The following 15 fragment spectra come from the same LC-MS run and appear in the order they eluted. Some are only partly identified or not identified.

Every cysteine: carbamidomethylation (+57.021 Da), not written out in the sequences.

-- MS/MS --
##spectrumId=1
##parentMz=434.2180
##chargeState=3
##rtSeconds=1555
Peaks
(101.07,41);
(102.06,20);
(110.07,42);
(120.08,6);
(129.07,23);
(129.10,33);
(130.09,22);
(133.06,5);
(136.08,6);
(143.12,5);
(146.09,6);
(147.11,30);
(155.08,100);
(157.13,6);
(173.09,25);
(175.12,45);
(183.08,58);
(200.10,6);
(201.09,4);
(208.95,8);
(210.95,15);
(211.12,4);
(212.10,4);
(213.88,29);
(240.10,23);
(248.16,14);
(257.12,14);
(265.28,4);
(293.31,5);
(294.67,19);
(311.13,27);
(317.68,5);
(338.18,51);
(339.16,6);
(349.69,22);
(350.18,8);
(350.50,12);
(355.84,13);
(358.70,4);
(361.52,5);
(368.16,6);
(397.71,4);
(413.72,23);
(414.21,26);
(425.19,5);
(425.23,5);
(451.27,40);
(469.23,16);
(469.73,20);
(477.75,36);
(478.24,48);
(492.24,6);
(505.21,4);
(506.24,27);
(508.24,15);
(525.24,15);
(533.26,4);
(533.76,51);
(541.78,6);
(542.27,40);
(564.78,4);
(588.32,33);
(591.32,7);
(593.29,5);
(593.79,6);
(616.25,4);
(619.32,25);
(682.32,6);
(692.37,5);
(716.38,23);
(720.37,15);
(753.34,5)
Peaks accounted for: 101.07 is imm. Q | 102.06 is a(1) | 110.07 is imm. H | 136.08 is imm. Y | 173.09 is a(2) | 175.12 is y(1) | 183.08 is b(2)-H2O | 201.09 is b(2) | 294.67 is y(4)²⁺ | 311.13 is b(3)-H2O | 338.18 is y(2) | 350.18 is y(5)-NH3²⁺ | 358.70 is y(5)²⁺ | 414.21 is y(6)-NH3²⁺ | 451.27 is y(3) | 478.24 is y(7)-NH3²⁺ | 542.27 is y(8)-NH3²⁺ | 588.32 is y(4) | 716.38 is y(5)
Leading candidate: EAQQQQHLYR
Match confidence: near certain
Share of listed intensity explained: 43%
Cleavages seen: 6 of 9
Observed mass: 1299.632 Da

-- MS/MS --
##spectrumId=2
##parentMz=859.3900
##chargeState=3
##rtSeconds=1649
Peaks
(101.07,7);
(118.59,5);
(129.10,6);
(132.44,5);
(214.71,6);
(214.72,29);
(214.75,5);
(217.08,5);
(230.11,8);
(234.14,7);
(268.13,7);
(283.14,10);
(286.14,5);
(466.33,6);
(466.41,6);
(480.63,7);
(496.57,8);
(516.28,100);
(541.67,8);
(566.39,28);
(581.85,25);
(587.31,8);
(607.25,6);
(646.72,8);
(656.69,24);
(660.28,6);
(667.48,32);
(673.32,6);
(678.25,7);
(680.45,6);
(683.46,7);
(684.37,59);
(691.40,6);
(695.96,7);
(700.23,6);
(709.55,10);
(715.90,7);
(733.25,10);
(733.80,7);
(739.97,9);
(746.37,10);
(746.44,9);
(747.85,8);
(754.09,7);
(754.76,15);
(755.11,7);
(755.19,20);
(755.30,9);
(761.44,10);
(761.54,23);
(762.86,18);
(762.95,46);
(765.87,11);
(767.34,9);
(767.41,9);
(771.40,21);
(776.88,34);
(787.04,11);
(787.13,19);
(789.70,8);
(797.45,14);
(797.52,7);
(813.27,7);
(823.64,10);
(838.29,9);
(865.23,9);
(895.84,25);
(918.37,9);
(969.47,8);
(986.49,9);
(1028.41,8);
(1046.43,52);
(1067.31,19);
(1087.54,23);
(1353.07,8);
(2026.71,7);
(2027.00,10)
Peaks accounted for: 101.07 is imm. Q | 129.10 is y(1)-H2O | 217.08 is b(2) | 234.14 is y(2) | 268.13 is internal-PST-H2O | 283.14 is internal-PGQ | 286.14 is internal-PST | 516.28 is y(5) | 587.31 is y(6) | 607.25 is b(11)-NH3²⁺ | 660.28 is b(6) | 684.37 is y(7) | 765.87 is y(16)²⁺ | 771.40 is y(8) | 918.37 is b(8) | 969.47 is y(10)-NH3 | 986.49 is y(10) | 1028.41 is b(9)-H2O | 1046.43 is b(9) | 1087.54 is y(11)
Leading candidate: TDGKEEEEQPSTSATQSSPAPGQSK
Match confidence: very likely
Share of listed intensity explained: 35%
Cleavages seen: 11 of 24
Species: Mus musculus
Observed mass: 2575.148 Da

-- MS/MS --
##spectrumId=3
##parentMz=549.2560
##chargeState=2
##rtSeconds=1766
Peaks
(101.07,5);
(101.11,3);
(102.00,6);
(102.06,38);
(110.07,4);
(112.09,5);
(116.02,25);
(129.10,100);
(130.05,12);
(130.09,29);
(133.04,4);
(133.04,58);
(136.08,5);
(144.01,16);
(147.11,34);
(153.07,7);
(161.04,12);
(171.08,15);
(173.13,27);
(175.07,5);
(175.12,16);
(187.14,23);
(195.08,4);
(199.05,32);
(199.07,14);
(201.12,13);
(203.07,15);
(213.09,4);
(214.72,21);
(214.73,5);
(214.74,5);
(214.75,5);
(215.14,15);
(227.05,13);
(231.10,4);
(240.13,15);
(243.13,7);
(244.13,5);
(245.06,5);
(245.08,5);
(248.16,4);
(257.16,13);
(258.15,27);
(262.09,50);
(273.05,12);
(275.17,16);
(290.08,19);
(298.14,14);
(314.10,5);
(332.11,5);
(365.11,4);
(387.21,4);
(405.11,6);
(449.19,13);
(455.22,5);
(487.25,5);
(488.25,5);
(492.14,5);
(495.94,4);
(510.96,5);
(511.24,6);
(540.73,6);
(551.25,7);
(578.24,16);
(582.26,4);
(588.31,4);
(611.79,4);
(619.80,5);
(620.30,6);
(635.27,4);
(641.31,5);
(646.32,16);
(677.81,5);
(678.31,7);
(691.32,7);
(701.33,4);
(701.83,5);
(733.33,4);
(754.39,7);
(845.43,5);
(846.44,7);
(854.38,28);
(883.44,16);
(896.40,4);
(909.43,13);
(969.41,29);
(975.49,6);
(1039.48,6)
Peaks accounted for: 101.11 is a(1) | 102.06 is imm. E | 112.09 is imm. R-NH3 | 133.04 is imm. C(cam) | 136.08 is imm. Y | 175.12 is y(1) | 244.13 is b(2) | 449.19 is y(4) | 578.24 is y(5) | 691.32 is y(6) | 854.38 is y(7) | 969.41 is y(8)
Leading candidate: KDYLEGCGR
Match confidence: very likely
Share of listed intensity explained: 20%
Cleavages seen: 6 of 8
Species: Mus musculus
Observed mass: 1096.497 Da

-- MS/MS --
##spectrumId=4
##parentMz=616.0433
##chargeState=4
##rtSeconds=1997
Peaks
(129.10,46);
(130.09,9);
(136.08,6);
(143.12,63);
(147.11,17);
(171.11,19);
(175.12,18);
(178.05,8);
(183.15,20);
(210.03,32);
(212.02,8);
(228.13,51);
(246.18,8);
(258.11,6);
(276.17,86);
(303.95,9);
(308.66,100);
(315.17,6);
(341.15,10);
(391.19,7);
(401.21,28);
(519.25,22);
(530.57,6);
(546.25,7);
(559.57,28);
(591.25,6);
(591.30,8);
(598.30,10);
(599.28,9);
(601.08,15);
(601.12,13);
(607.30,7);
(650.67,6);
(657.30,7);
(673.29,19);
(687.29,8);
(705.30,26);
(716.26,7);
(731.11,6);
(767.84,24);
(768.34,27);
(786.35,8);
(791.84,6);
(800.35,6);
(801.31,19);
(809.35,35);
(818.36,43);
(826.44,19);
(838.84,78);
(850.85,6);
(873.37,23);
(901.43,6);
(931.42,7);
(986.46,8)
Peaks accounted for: 175.12 is y(1) | 276.17 is y(2) | 308.66 is y(5)²⁺ | 315.17 is b(3) | 341.15 is internal-PQD | 391.19 is y(3) | 519.25 is y(4) | 598.30 is y(5)-H2O | 599.28 is y(5)-NH3 | 687.29 is b(7)-H2O | 705.30 is b(7) | 767.84 is b(14)²⁺ | 768.34 is b(14)²⁺ 13C | 809.35 is b(15)-H2O²⁺ | 818.36 is b(15)²⁺ | 826.44 is y(7) | 901.43 is b(9)
Leading candidate: GKEDSSTPVM[+15.9949]KDENTPIPQDTR
Match confidence: very likely
Share of listed intensity explained: 42%
Cleavages seen: 10 of 21
Species: Mus musculus
Observed mass: 2460.144 Da

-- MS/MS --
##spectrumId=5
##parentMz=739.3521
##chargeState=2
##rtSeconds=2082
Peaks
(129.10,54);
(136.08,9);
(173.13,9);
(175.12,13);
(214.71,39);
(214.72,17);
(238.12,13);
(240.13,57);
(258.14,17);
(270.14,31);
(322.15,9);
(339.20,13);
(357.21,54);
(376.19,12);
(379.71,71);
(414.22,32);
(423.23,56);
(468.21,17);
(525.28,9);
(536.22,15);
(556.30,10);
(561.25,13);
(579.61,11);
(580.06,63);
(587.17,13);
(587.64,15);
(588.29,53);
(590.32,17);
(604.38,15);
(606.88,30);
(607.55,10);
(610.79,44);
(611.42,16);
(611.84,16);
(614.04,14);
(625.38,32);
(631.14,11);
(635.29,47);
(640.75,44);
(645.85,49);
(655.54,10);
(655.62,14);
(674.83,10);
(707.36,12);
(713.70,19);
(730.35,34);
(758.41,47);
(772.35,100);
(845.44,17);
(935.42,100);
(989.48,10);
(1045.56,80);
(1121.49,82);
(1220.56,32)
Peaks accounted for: 136.08 is imm. Y | 175.12 is y(1) | 240.13 is b(2)-H2O | 258.14 is b(2) | 339.20 is b(3)-H2O | 357.21 is b(3) | 376.19 is y(3) | 468.21 is y(7)²⁺ | 525.28 is b(4)-H2O | 536.22 is y(4) | 561.25 is y(8)²⁺ | 610.79 is y(9)²⁺ | 635.29 is y(5) | 674.83 is y(10)²⁺ | 730.35 is precursor-H2O²⁺ | 772.35 is y(6) | 935.42 is y(7) | 1121.49 is y(8) | 1220.56 is y(9)
Leading candidate: EKVWYHVCSNR
Match confidence: near certain
Share of listed intensity explained: 41%
Cleavages seen: 9 of 10
Species: Mus musculus
Observed mass: 1476.690 Da

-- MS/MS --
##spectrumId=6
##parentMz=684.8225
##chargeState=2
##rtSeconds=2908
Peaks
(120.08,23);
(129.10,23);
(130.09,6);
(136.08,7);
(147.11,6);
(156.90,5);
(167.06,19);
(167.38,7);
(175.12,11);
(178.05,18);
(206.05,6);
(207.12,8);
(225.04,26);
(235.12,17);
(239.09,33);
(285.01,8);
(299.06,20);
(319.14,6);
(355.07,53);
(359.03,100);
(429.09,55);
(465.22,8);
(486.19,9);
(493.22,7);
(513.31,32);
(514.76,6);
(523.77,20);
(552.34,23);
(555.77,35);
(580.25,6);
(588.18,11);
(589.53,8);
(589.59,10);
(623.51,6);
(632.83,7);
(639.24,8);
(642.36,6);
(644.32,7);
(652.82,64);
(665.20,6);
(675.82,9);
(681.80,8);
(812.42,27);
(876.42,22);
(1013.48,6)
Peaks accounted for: 120.08 is imm. F | 175.12 is y(1) | 465.22 is a(4) | 493.22 is b(4) | 513.31 is y(4) | 523.77 is y(9)-CH4SO²⁺ | 555.77 is y(9)²⁺ | 580.25 is b(5) | 642.36 is y(5) | 652.82 is precursor-CH4SO²⁺ | 675.82 is precursor-H2O²⁺ | 812.42 is y(7)-CH4SO | 876.42 is y(7) | 1013.48 is y(8)
Leading candidate: [-17.0265]-QFPHSM[+15.9949]EPQLR
Match confidence: near certain
Share of listed intensity explained: 34%
Cleavages seen: 7 of 10
Observed mass: 1367.630 Da

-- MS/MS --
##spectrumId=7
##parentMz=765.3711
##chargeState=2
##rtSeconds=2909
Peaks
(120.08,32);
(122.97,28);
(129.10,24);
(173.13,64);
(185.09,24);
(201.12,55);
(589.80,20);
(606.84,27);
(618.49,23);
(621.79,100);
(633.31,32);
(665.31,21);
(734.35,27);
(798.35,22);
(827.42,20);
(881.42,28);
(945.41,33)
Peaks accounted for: 120.08 is imm. F | 129.10 is y(1)-H2O | 173.13 is a(2) | 185.09 is internal-SP | 201.12 is b(2) | 621.79 is y(11)²⁺ | 633.31 is y(12)-CH4SO²⁺ | 665.31 is y(12)²⁺ | 734.35 is y(7)-CH4SO | 798.35 is y(7) | 881.42 is y(8)-CH4SO | 945.41 is y(8)
Leading candidate: SISPSIFGGM[+15.9949]DM[+15.9949]KK
Match confidence: very likely
Share of listed intensity explained: 80%
Cleavages seen: 4 of 13
Species: Mus musculus
Observed mass: 1528.728 Da

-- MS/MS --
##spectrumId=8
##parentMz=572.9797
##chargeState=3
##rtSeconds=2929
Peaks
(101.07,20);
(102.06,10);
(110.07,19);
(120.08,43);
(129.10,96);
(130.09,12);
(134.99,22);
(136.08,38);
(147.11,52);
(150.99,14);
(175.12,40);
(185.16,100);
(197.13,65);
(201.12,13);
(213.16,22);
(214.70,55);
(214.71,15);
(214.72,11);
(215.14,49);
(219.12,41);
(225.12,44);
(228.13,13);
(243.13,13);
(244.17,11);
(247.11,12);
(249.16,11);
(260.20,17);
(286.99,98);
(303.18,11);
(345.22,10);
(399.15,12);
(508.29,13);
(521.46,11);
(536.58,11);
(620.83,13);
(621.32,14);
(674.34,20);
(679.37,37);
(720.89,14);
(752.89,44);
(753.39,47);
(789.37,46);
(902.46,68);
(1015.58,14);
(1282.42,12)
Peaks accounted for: 101.07 is imm. Q | 102.06 is imm. E | 129.10 is y(1)-H2O | 130.09 is y(1)-NH3 | 147.11 is y(1) | 185.16 is a(2) | 213.16 is b(2) | 260.20 is y(2) | 508.29 is y(9)²⁺ | 620.83 is y(11)-H2O²⁺ | 621.32 is y(11)-NH3²⁺ | 679.37 is y(12)²⁺ | 720.89 is y(13)-CH4SO²⁺ | 752.89 is y(13)²⁺ | 753.39 is y(13)²⁺ 13C | 1015.58 is y(9)
Leading candidate: VIM[+15.9949]VQDAGKQEELLK
Match confidence: very likely
Share of listed intensity explained: 39%
Cleavages seen: 5 of 14
Species: Mus musculus
Observed mass: 1715.917 Da

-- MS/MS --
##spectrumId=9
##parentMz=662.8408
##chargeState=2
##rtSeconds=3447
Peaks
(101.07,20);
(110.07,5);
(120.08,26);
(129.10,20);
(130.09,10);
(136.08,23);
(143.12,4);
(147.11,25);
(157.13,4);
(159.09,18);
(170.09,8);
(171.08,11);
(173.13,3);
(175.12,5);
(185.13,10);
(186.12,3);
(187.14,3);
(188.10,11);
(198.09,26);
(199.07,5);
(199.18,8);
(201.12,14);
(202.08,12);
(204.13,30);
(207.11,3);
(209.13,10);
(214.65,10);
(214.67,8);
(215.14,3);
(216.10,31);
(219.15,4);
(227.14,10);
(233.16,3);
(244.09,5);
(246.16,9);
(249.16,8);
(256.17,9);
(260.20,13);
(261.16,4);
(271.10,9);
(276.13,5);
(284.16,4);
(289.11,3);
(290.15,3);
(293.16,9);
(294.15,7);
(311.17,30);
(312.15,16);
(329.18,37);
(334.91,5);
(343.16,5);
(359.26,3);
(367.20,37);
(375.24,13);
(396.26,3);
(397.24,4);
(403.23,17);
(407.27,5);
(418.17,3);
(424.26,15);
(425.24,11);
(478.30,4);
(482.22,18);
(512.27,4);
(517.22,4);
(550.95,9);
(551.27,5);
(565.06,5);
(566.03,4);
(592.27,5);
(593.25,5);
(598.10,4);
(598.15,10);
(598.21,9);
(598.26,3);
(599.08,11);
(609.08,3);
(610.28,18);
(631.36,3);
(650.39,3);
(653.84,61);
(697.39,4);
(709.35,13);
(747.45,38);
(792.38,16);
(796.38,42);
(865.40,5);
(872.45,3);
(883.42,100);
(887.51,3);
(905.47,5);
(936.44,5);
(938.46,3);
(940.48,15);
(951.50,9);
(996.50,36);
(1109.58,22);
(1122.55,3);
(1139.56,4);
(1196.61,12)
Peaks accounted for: 101.07 is a(1) | 129.10 is y(1)-H2O | 130.09 is y(1)-NH3 | 136.08 is imm. Y | 147.11 is y(1) | 173.13 is internal-SL-CO | 186.12 is y(2)-H2O | 188.10 is a(2) | 198.09 is b(2)-H2O | 199.07 is b(2)-NH3 | 201.12 is internal-SL | 204.13 is y(2) | 216.10 is b(2) | 244.09 is internal-QD | 311.17 is b(3)-H2O | 312.15 is b(3)-NH3 | 329.18 is b(3) | 343.16 is internal-VQD | 367.20 is y(3) | 424.26 is b(4)-H2O | 425.24 is b(4)-NH3 | 482.22 is y(4) | 512.27 is b(5)-NH3 | 592.27 is y(5)-H2O | 593.25 is y(5)-NH3 | 610.28 is y(5) | 653.84 is precursor-H2O²⁺ | 697.39 is b(7)-H2O | 709.35 is y(6) | 796.38 is y(7) | 865.40 is y(8)-H2O | 883.42 is y(8) | 940.48 is b(9)-H2O | 996.50 is y(9) | 1109.58 is y(10) | 1196.61 is y(11)
Leading candidate: QSLLSSVQDYGK
Match confidence: near certain
Share of listed intensity explained: 61%
Cleavages seen: 11 of 11
Species: Mus musculus
Observed mass: 1323.667 Da

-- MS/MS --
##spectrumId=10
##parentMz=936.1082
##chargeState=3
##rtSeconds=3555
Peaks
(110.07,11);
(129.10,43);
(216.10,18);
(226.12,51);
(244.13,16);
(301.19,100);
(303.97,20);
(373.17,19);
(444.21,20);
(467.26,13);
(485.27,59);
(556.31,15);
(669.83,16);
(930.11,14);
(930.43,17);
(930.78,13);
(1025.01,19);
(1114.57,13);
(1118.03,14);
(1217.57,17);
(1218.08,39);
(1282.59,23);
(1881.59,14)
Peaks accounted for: 110.07 is imm. H | 129.10 is y(1)-H2O | 216.10 is internal-QS | 226.12 is b(2)-H2O | 244.13 is b(2) | 301.19 is y(3) | 373.17 is b(3) | 444.21 is b(4) | 467.26 is y(5)-H2O | 485.27 is y(5) | 556.31 is y(6) | 669.83 is y(13)²⁺ | 930.11 is precursor-H2O³⁺ | 930.43 is precursor-NH3³⁺ | 1114.57 is y(11) | 1217.57 is y(23)²⁺ | 1218.08 is y(23)²⁺ 13C
Leading candidate: DKEAEADLSFQSFHSTQTDLAPSPGK
Match confidence: very likely
Share of listed intensity explained: 82%
Cleavages seen: 8 of 25
Species: Mus musculus
Observed mass: 2805.303 Da

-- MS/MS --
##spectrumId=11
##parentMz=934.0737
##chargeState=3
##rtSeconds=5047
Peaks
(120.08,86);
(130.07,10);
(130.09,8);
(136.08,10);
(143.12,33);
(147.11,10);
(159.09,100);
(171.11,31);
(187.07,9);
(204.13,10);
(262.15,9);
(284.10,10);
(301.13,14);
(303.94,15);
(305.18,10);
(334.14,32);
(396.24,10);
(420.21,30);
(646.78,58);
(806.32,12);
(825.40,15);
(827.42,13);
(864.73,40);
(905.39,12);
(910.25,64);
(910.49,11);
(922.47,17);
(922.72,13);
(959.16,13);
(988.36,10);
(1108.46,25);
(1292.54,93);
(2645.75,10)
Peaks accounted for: 120.08 is imm. F | 130.09 is y(1)-NH3 | 143.12 is a(2) | 147.11 is y(1) | 159.09 is imm. W | 171.11 is b(2) | 204.13 is y(2) | 301.13 is internal-WN | 305.18 is y(3) | 420.21 is y(4) | 646.78 is y(12)²⁺ | 806.32 is b(7) | 905.39 is b(8) | 1108.46 is y(10) | 1292.54 is y(12)
Leading candidate: AVEEDDFVVGFWNPSEENCGVDTGK
Match confidence: very likely
Share of listed intensity explained: 63%
Cleavages seen: 9 of 24
Species: Mus musculus
Observed mass: 2799.199 Da

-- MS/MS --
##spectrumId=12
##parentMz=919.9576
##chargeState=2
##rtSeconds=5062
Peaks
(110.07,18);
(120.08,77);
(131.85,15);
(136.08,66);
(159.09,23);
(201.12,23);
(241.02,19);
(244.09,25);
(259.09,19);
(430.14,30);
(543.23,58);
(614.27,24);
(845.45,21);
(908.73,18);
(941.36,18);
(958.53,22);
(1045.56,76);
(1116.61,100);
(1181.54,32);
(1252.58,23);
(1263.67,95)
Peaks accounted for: 120.08 is imm. F | 201.12 is internal-SL | 244.09 is b(2) | 845.45 is y(8) | 958.53 is y(9) | 1045.56 is y(10) | 1116.61 is y(11) | 1263.67 is y(12)
Leading candidate: ENANFFASLQLAESAAR
Match confidence: very likely
Share of listed intensity explained: 55%
Cleavages seen: 6 of 16
Species: Mus musculus
Observed mass: 1837.901 Da

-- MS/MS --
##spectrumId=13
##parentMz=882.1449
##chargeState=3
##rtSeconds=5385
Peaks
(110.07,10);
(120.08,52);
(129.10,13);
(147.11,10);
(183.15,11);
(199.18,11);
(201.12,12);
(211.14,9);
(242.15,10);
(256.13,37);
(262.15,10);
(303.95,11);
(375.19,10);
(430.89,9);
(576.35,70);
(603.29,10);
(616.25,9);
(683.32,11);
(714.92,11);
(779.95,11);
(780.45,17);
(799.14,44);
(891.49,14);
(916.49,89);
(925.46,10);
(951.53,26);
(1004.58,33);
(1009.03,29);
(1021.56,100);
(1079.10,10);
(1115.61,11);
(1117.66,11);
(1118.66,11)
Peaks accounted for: 120.08 is imm. F | 129.10 is y(1)-H2O | 147.11 is y(1) | 183.15 is internal-LP-CO | 201.12 is internal-VT | 211.14 is internal-LP | 256.13 is b(3)-H2O | 375.19 is b(4) | 576.35 is y(5) | 603.29 is b(6) | 891.49 is y(8) | 916.49 is y(17)²⁺ | 1004.58 is y(9) | 1021.56 is y(19)²⁺ | 1117.66 is y(10) | 1118.66 is y(10) 13C
Leading candidate: SSVTDLPLPSQSTDVIISDIPFGKK
Match confidence: very likely
Share of listed intensity explained: 66%
Cleavages seen: 8 of 24
Species: Mus musculus
Observed mass: 2643.413 Da

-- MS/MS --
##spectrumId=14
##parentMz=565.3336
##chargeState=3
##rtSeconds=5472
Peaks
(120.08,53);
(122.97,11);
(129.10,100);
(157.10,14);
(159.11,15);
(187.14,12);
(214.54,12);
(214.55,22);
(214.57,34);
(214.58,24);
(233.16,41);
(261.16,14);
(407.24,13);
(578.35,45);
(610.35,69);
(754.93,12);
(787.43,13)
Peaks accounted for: 129.10 is y(1)-H2O | 261.16 is y(2) | 407.24 is y(8)²⁺ | 610.35 is b(6)
Leading candidate: KEPVVGGTLSPLALANK
Match confidence: toss-up
Observed mass: 1692.979 Da

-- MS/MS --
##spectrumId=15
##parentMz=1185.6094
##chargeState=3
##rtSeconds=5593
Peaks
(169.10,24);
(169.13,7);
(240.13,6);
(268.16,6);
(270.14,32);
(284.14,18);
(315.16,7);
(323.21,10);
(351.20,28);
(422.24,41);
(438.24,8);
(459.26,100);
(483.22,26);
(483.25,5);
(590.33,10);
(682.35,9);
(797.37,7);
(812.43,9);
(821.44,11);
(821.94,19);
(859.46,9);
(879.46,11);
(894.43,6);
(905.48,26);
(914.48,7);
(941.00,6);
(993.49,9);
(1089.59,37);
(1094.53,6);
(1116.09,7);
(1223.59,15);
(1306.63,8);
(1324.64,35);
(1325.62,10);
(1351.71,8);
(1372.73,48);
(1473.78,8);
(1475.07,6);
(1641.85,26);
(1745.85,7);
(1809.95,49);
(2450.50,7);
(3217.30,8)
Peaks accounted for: 169.10 is b(2)-H2O | 240.13 is internal-APA | 268.16 is internal-PVA | 270.14 is internal-PAT | 284.14 is internal-PW | 315.16 is b(4) | 351.20 is internal-PGPV | 422.24 is internal-PGPVA | 438.24 is internal-PAPAT | 459.26 is y(4) | 483.22 is internal-PAAQD | 483.25 is b(6) | 682.35 is b(8) | 797.37 is b(9) | 812.43 is y(15)-H2O²⁺ | 821.44 is y(15)²⁺ | 821.94 is y(15)²⁺ 13C | 879.46 is y(8) | 894.43 is b(10) | 905.48 is y(17)²⁺ | 941.00 is y(18)²⁺ | 993.49 is b(11) | 1089.59 is y(10) | 1094.53 is b(12) | 1116.09 is y(22)²⁺ | 1223.59 is b(13) | 1306.63 is b(14)-H2O | 1324.64 is b(14) | 1372.73 is y(12) | 1473.78 is y(13) | 1641.85 is y(15) | 1745.85 is b(19) | 1809.95 is y(17)
Leading candidate: VSGAPAAQDPVTETPGPVAPAPATPWPLSSFVPSQK
Match confidence: very likely
Share of listed intensity explained: 89%
Cleavages seen: 17 of 35
Observed mass: 3553.806 Da

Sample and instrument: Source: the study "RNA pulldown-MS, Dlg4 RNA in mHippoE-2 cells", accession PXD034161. The sample was sourced from Mus musculus. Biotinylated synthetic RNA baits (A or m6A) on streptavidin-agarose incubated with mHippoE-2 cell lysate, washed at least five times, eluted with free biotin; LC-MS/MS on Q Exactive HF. Conditions of this sample: strain: mHippoE-2; material: hippocampal cell line lysate; extract: RNA pulldown, streptavidin-agarose, biotin elution. The sample was digested using trypsin. The instrument was Q Exactive HF.